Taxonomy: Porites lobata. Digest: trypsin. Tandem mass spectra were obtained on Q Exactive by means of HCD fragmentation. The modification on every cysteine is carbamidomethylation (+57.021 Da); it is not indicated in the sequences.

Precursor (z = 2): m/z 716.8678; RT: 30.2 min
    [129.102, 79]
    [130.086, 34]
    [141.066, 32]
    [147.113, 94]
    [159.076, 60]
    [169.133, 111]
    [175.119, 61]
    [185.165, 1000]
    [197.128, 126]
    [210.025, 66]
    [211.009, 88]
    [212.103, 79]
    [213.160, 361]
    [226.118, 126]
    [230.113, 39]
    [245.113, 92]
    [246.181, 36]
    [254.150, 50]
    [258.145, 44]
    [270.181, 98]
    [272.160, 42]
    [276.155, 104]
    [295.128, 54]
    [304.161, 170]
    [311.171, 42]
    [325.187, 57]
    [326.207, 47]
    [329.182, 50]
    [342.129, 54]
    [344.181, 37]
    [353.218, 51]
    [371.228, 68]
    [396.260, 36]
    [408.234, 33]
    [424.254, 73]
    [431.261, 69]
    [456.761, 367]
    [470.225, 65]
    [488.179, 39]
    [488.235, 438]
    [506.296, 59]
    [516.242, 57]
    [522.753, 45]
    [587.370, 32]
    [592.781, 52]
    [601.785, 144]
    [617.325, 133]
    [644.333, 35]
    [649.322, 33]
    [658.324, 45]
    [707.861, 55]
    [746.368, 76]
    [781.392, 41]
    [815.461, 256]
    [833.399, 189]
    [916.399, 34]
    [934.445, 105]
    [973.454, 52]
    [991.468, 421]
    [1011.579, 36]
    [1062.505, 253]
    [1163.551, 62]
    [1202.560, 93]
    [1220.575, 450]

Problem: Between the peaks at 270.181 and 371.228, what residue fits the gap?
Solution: Taking the difference yields 101.047, in agreement with threonine (T), residue mass 101.048.

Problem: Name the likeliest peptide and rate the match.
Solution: VIGTAGTSEGENAVK
Confidence: 0.99

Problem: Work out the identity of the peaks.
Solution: y(1)-H2O+ = 129.10 | y(1)-NH3+ = 130.09 | internal-GT-H2O = 141.07 | y(1)+ = 147.11 | internal-GT = 159.08 | a(2)+ = 185.17 | internal-GTA-H2O = 212.10 | b(2)+ = 213.16 | internal-GTA = 230.11 | y(2)+ = 246.18 | internal-IGT-H2O = 254.15 | b(3)+ = 270.18 | internal-IGT = 272.16 | b(4)-H2O+ = 353.22 | b(4)+ = 371.23 | b(5)-H2O+ = 424.25 | y(4)+ = 431.26 | y(11)-H2O++ = 522.75 | y(13)-H2O++ = 601.79 | y(6)+ = 617.33 | y(14)-H2O++ = 658.32 | prec-H2O++ = 707.86 | y(7)+ = 746.37 | y(8)+ = 833.40 | y(9)+ = 934.45 | y(10)-H2O+ = 973.45 | y(10)+ = 991.47 | y(11)+ = 1062.51 | y(12)+ = 1163.55 | y(13)-H2O+ = 1202.56 | y(13)+ = 1220.58

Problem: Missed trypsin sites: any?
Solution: No site was missed.